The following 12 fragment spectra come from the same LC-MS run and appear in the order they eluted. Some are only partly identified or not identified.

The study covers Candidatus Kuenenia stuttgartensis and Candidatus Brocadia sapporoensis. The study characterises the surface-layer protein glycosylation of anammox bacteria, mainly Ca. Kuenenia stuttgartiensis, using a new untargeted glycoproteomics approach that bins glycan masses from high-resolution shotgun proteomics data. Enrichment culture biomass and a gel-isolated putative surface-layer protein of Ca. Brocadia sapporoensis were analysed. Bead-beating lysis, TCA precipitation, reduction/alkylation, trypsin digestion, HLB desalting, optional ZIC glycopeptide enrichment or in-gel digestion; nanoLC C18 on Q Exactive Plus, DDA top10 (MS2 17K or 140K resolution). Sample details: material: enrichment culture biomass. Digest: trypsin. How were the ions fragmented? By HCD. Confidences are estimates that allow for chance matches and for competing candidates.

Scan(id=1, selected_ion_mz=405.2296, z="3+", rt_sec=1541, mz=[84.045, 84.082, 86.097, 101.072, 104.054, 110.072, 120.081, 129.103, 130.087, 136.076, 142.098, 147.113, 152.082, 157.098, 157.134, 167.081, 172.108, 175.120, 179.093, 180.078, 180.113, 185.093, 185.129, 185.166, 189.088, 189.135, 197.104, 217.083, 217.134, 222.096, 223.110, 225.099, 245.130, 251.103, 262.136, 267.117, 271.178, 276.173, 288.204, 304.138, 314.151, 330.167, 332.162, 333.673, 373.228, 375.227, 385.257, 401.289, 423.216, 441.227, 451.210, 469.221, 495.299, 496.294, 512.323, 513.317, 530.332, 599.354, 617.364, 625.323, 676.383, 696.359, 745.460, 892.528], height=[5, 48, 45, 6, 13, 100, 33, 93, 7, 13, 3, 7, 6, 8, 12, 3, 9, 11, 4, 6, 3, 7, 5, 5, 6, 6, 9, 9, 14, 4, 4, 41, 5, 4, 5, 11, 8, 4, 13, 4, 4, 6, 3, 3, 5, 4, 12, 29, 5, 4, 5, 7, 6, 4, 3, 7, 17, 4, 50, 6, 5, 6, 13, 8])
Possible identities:
#1 HSPFKSELVR(me)	strong
Molecular formula: C55H88N16O15
Marked peaks: 110.072 = imm(H) | 617.364 = y5 | 84.082 = imm(K-17) | 86.097 = imm(L/I) | 225.099 = b2 | 120.081 = imm(F) | 401.289 = y3 | 530.332 = y4 | 217.134 = int(PF-28) | 745.460 = y6 | 288.204 = y2 | 172.108 = y1-17 | 217.083 = int(SE) | 197.104 = a2 | 271.178 = y2-17 | 892.528 = y7 | 157.098 = int(SP-28) | 185.093 = int(SP) | 469.221 = b4 | 330.167 = int(SEL) | 189.088 = int(SE-28) | 189.135 = y1 | 495.299 = y8^2 | 451.210 = b4-18 | 84.045 = imm(E-18) | 245.130 = int(PF) | 314.151 = int(SPF-18) | 599.354 = y5-18 | 441.227 = a4 | 276.173 = int(FK) | 167.081 = int(SP-18) | 512.323 = y4-18 | 332.162 = int(SPF) | 333.673 = b6-18^2

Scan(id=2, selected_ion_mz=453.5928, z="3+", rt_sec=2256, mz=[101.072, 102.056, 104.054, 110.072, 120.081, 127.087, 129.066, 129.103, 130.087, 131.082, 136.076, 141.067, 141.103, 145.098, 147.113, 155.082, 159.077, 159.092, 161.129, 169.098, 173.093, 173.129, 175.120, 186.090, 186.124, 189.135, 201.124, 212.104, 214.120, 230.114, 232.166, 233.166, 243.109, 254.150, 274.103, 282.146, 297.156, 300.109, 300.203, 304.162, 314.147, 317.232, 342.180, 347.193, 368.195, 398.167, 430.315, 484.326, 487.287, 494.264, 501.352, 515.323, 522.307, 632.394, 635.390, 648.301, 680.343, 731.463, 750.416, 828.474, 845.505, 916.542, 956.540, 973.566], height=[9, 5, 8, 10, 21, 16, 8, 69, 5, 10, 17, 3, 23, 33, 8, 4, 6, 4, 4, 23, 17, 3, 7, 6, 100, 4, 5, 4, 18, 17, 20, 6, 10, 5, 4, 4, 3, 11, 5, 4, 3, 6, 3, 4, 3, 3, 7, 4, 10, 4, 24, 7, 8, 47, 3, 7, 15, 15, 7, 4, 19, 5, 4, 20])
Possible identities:
#1 NVTAGANVMALK(me)R	weak
#2 NVTAGANVMALKR(me)	very weak
The peaks do not settle the modification site.
Marked peaks (top candidate): 186.124 = a2 | 632.394 = y5 | 501.352 = y4 | 973.566 = y9 | 845.505 = y7 | 214.120 = b2 | 230.114 = int(TAG) | 731.463 = y6 | 243.109 = int(GAN) | 487.287 = y9^2 | 104.054 = imm(M) | 430.315 = y3 | 175.120 = y1 | 317.232 = y2 | 916.542 = y8 | 300.203 = y2-17 | 828.474 = y7-17 | 484.326 = y4-17 | 956.540 = y9-17 | 212.104 = int(TAG-18) | 314.147 = int(AGAN) | 297.156 = b3-18 | 342.180 = int(GANV) | 368.195 = b4-18

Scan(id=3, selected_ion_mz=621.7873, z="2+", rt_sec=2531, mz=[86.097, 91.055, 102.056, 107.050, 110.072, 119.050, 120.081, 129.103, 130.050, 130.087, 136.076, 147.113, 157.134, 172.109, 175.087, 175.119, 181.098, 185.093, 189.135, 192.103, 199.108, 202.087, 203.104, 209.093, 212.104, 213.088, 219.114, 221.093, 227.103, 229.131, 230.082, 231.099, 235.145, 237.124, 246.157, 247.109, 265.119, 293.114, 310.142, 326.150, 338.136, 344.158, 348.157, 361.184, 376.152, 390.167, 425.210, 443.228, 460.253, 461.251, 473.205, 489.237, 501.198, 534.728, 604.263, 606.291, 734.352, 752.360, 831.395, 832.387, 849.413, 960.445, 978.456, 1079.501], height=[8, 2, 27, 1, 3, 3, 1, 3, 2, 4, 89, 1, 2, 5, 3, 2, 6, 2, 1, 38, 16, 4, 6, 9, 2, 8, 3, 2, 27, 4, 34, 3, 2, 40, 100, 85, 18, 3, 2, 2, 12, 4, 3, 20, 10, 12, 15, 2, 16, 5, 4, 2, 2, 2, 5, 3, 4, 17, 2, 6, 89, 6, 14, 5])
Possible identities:
#1 YTEPEYVDGR(me)	strong
Molecular formula: C55H79N13O20
Marked peaks: 246.157 = y2 | 136.076 = imm(Y) | 849.413 = y7 | 247.109 = b2-18 | 237.124 = a2 | 102.056 = imm(E) | 227.103 = int(EP) | 361.184 = y3 | 265.119 = b2 | 752.360 = y6 | 460.253 = y4 | 199.108 = int(EP-28) | 425.210 = y7^2 | 978.456 = y8 | 390.167 = int(PEY) | 376.152 = b3-18 | 209.093 = int(EP-18) | 213.088 = int(TE-18) | 832.387 = y7-17 | 203.104 = int(TE-28) | 960.445 = y8-18 | 604.263 = int(PEYVD) | 1079.501 = y9 | 172.109 = y1-17 | 344.158 = y3-17 | 473.205 = b4-18 | 734.352 = y6-18 | 229.131 = y2-17 | 231.099 = int(TE) | 606.291 = y5-17 | 293.114 = int(EY) | 489.237 = int(PEYV) | 443.228 = y4-17 | 831.395 = y7-18 | 189.135 = y1

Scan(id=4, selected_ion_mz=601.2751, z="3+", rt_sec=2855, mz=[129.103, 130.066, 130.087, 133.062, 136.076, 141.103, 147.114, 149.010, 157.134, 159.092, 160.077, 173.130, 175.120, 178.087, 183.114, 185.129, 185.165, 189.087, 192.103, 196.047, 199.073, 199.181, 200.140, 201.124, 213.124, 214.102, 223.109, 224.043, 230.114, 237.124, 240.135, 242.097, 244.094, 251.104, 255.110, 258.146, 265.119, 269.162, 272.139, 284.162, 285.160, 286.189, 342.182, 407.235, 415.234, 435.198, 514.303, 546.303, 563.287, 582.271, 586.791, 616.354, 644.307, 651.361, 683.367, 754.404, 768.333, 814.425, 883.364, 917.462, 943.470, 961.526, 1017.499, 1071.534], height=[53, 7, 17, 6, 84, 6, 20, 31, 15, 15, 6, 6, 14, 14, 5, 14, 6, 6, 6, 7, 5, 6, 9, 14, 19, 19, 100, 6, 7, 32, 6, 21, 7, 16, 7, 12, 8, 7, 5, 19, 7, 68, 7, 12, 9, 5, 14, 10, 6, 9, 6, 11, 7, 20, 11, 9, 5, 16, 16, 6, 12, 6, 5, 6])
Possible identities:
#1 SYTYDTQEYHVEPR(me)	very weak
Marked peaks: 223.109 = a2 | 136.076 = imm(Y) | 286.189 = y2 | 651.361 = y5 | 251.104 = b2 | 814.425 = y6 | 514.303 = y4 | 943.470 = y7 | 415.234 = y3 | 269.162 = y2-17 | 644.307 = y10^2 | 1071.534 = y8 | 586.791 = y9^2

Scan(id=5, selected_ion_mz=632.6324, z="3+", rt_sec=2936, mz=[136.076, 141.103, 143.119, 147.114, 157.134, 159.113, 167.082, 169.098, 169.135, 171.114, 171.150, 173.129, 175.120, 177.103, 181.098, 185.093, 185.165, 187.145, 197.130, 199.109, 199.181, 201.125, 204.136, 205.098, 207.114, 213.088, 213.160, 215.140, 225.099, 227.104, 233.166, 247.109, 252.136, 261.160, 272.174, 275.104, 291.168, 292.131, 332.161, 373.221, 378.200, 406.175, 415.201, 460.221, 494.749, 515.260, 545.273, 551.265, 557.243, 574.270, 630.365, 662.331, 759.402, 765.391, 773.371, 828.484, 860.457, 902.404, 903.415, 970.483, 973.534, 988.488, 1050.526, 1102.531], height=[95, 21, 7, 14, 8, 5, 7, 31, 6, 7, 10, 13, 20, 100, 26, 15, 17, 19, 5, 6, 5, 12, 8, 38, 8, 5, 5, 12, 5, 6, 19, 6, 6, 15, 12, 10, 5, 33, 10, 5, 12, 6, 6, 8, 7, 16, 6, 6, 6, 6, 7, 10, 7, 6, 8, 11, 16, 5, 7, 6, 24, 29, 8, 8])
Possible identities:
#1 GFEPAYQNPTQFHSSGK at M+1	very strong
Molecular formula: C85H119N23O27
Marked peaks: 177.103 = a2 | 136.076 = imm(Y) | 205.098 = b2 | 988.488 = y9 | 515.260 = y5 | 147.114 = y1 | 378.200 = y4 | 662.331 = y6 | 332.161 = int(PAY) | 460.221 = int(PAYQ) | 204.136 = y2 | 1102.531 = y10 | 494.749 = y9^2 | 970.483 = y9-18 | 574.270 = int(PAYQN) | 406.175 = int(YQN) | 291.168 = y3

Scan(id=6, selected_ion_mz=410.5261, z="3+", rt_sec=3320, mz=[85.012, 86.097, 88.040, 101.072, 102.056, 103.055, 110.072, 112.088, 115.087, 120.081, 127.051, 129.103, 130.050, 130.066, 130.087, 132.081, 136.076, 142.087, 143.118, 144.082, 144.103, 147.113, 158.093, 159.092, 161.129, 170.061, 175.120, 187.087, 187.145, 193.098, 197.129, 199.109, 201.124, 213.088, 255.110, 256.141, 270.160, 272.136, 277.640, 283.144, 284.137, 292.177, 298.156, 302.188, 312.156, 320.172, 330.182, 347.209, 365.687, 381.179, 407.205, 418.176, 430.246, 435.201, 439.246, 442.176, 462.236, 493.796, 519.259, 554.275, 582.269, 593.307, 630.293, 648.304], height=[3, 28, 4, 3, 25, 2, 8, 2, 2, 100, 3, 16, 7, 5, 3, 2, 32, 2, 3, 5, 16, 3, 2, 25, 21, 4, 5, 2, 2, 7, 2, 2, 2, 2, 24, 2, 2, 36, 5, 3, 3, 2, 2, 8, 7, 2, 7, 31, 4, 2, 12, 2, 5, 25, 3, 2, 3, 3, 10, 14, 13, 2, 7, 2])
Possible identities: unknown

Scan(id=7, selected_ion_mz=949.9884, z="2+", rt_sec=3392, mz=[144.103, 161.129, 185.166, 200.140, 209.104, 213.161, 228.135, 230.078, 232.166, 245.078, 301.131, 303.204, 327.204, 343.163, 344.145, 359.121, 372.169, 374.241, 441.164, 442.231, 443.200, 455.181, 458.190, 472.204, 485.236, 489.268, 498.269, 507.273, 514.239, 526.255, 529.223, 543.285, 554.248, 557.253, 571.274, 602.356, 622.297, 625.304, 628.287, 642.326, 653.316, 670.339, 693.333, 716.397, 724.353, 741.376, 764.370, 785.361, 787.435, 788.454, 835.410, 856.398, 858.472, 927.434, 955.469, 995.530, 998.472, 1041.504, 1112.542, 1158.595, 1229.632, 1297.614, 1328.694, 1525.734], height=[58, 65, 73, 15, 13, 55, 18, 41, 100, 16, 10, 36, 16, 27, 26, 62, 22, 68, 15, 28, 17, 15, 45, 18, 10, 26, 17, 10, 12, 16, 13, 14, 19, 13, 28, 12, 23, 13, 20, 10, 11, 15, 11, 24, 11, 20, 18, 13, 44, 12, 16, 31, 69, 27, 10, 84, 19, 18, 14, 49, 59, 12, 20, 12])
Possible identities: no peptide assigned

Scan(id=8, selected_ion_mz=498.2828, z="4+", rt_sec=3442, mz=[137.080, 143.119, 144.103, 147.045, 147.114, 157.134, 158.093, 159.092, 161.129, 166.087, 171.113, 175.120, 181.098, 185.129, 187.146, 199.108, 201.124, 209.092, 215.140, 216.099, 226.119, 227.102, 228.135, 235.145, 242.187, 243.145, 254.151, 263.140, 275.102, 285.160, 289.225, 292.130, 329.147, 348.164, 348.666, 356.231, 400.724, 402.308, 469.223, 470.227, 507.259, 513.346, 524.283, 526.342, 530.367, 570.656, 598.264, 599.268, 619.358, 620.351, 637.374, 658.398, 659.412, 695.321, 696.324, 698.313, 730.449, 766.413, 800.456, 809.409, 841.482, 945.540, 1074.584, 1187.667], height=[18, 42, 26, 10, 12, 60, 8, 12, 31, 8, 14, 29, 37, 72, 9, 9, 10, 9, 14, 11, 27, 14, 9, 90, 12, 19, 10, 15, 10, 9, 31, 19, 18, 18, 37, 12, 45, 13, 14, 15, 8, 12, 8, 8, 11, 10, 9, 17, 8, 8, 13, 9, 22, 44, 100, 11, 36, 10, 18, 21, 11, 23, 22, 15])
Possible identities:
#1 VYQGINKLESQAEQLKK(me)	moderate
#2 VYQGINKLESQAEQLK(me)K	very weak
The peaks do not settle the modification site.
Marked peaks (top candidate): 235.145 = a2 | 143.119 = y1-18 | 730.449 = y6 | 289.225 = y2 | 161.129 = y1 | 144.103 = y1-17 | 945.540 = y8 | 659.412 = y5 | 1074.584 = y9 | 800.456 = y14^2 | 329.147 = int(QAE) | 263.140 = b2 | 1187.667 = y10 | 402.308 = y3 | 513.346 = y4-17 | 356.231 = int(INK) | 841.482 = y7-17 | 530.367 = y4

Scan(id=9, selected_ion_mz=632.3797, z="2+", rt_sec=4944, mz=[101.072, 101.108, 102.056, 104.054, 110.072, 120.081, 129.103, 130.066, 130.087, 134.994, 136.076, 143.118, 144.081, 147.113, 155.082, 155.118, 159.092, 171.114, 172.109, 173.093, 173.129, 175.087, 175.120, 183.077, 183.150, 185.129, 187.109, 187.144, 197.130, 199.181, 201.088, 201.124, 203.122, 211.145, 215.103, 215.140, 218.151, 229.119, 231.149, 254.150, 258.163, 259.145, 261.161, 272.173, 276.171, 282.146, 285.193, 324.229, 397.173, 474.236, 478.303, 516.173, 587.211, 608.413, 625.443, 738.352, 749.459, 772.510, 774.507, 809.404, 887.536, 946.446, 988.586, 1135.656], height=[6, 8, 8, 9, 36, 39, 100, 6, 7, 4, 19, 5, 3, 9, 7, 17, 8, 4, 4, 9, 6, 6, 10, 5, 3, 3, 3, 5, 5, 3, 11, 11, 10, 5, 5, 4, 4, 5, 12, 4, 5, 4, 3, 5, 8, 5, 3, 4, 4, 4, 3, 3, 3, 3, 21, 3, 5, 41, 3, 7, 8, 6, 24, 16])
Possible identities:
#1 KFTDFPLLIR(me)	moderate
Marked peaks: 772.510 = y6 | 120.081 = imm(F) | 988.586 = y8 | 625.443 = y5 | 1135.656 = y9 | 887.536 = y7 | 276.171 = b2 | 101.108 = a1 | 258.163 = b2-18 | 172.109 = y1-17 | 259.145 = b2-17 | 324.229 = int(PLL) | 474.236 = b4-18 | 608.413 = y5-17 | 285.193 = y2-17

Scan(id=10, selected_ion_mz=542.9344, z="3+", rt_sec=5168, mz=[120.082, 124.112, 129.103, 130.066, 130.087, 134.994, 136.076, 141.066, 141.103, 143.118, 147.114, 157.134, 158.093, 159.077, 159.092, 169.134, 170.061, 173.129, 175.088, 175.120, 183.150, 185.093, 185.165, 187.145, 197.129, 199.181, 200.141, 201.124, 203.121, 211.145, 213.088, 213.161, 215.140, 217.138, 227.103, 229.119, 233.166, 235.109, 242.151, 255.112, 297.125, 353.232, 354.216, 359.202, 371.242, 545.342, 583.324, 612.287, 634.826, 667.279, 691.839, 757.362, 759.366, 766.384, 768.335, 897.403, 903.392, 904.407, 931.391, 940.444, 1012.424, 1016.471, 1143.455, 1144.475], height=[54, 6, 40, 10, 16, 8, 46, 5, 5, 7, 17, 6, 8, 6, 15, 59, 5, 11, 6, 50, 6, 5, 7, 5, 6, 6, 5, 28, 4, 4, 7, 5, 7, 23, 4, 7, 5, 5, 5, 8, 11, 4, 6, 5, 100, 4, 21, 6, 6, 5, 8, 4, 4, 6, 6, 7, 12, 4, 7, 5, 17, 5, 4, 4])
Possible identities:
#1 LMDAVDTYIPDPVR + a sodium ion in place of a proton (+21.982 Da) (site open)	strong
Marked peaks: 371.242 = y3 | 175.120 = y1 | 136.076 = imm(Y) | 217.138 = a2 | 583.324 = y5 | 903.392 = a8 | 158.093 = y1-17 | 691.839 = y12^2 | 931.391 = b8 | 354.216 = y3-17 | 768.335 = b7 | 667.279 = b6 | 757.362 = y13^2 | 353.232 = y3-18

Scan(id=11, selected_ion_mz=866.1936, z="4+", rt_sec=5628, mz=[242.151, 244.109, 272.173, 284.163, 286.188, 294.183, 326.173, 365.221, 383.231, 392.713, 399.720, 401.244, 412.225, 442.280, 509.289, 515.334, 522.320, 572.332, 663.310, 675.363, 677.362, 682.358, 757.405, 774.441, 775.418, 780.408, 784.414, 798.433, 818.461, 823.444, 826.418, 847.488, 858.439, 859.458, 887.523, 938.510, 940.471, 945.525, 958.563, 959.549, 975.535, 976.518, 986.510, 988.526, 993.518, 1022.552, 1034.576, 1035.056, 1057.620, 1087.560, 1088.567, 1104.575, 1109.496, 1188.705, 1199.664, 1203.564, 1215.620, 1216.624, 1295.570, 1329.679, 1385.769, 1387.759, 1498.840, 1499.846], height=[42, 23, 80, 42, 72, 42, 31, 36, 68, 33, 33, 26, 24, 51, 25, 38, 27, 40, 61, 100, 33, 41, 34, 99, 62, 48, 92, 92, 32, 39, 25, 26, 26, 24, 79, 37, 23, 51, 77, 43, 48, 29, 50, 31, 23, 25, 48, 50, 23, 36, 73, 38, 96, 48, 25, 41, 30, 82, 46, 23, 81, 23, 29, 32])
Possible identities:
#1 GTNFKDPEYGWVYATPHLGEAAVALVC(cam)TK(me)PR	very weak
#2 GTNFKDPEYGWVYATPHLGEAAVALVC(cam)TKPR(me)	very weak
The peaks do not settle the modification site.
Marked peaks (top candidate): 675.363 = y5 | 774.441 = y6 | 1109.496 = b10 | 1385.769 = y13 | 272.173 = y2 | 887.523 = y7 | 958.563 = y8 | 663.310 = b6 | 1034.576 = y19^2 | 1295.570 = b11 | 242.151 = int(AAV) | 515.334 = y4 | 757.405 = y6-17 | 1499.846 = y14 isotope | 818.461 = y15^2 | 1498.840 = y14 | 858.439 = y23^3 | 1057.620 = y9

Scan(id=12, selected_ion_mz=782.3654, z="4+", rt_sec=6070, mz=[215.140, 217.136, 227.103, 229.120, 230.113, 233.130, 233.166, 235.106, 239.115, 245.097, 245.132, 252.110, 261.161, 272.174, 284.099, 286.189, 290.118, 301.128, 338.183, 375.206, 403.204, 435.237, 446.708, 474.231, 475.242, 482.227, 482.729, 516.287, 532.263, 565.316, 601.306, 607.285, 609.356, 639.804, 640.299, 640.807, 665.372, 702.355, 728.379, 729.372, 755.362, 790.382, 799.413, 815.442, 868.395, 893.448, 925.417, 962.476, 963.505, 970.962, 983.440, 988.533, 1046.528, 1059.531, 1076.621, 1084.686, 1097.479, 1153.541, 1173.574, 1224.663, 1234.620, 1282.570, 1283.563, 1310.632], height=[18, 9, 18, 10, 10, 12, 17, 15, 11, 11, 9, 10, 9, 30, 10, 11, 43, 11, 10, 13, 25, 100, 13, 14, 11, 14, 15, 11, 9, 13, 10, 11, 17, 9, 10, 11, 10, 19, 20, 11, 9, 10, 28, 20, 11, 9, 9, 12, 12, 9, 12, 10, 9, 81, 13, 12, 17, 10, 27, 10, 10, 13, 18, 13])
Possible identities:
#1 TGMIIFSGSPEGVM(ox)DEFHNPYAYNLYR at M+2	strong
Molecular formula: C141H202N34O43S2
Marked peaks: 1059.531 = y8 | 290.118 = b3 | 799.413 = y6 | 1173.574 = y9 | 403.204 = b4 | 728.379 = y5 | 1310.632 = y10 | 565.316 = y4 | 375.206 = a4 | 962.476 = y7 | 516.287 = b5 | 338.183 = y2